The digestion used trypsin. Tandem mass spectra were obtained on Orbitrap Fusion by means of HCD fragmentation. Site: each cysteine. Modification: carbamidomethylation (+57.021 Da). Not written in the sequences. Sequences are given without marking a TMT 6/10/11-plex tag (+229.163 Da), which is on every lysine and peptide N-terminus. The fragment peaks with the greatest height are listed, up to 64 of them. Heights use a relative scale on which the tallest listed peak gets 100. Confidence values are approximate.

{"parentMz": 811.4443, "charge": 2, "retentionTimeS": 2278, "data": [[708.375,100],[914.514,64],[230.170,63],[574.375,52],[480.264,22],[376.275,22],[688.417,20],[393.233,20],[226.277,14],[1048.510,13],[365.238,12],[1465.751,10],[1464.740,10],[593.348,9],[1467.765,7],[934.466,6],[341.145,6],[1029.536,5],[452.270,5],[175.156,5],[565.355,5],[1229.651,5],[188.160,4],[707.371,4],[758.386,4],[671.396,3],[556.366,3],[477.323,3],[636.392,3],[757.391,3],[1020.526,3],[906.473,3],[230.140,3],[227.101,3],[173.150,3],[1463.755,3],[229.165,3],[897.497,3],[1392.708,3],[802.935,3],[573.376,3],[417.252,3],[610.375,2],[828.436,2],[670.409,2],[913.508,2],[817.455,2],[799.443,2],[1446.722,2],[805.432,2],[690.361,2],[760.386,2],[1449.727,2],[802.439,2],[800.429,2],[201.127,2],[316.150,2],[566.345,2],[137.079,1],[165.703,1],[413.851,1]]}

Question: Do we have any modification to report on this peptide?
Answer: No reportable modification.

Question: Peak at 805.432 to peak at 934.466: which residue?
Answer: With a residue mass of 129.043, glutamate (E) matches the gap of 129.034.

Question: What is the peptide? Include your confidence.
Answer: YSLDPENPTK, 99%

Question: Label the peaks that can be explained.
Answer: {"376.275": "y1", "477.323": "y2", "574.375": "y3", "688.417": "y4", "817.455": "y5", "914.514": "y6", "1029.536": "y7", "1229.651": "y9", "393.233": "b1", "480.264": "b2", "593.348": "b3", "708.375": "b4", "805.432": "b5", "934.466": "b6", "1048.510": "b7", "556.366": "y3-H2O", "670.409": "y4-H2O", "671.396": "y4-NH3", "799.443": "y5-H2O", "800.429": "y5-NH3", "897.497": "y6-NH3", "690.361": "b4-H2O", "365.238": "a1", "452.270": "a2", "565.355": "a3", "906.473": "a6", "802.439": "precursor-H2O++", "802.935": "precursor-NH3++", "227.101": "PE internal", "316.150": "SLD internal", "341.145": "PEN internal", "230.170": "whole tag"}

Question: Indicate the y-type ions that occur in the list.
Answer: y1, y2, y3, y4, y5, y6, y7 and y9.

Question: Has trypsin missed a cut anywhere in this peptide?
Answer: None present.